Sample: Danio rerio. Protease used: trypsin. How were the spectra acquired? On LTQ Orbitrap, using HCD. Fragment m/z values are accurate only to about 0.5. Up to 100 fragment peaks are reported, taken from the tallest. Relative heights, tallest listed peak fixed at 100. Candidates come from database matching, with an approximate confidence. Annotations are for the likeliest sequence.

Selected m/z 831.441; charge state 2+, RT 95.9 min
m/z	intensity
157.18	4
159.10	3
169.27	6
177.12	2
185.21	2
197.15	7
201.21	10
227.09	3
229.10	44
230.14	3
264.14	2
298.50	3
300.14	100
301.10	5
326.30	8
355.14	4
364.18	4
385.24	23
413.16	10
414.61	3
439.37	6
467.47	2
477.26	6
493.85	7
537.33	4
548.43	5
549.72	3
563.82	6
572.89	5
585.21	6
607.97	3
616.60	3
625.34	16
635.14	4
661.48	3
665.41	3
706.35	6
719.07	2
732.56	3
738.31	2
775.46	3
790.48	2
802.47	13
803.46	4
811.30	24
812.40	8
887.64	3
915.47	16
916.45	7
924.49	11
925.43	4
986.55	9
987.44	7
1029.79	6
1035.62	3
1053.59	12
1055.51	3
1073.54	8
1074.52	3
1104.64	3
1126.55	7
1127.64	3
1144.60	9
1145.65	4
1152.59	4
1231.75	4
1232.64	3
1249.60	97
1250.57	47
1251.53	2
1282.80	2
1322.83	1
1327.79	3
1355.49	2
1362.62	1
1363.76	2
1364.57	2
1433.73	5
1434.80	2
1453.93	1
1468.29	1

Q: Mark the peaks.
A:
177.12  y2
264.14  y3
585.21  y6
811.30  y8
924.49  y9
1053.59  y10
1152.59  y11
1249.60  y12
625.34  y12++
1433.73  y14
229.10  b2
300.14  b3
413.16  b4
738.31  b7
1327.79  b12
159.10  y2-H2O
201.21  a2
385.24  a4
812.40  y8 isotope
925.43  y9 isotope
1250.57  y12 isotope
1434.80  y14 isotope

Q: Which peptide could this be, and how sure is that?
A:
1) VEALPVELPEHIASAS, 0.99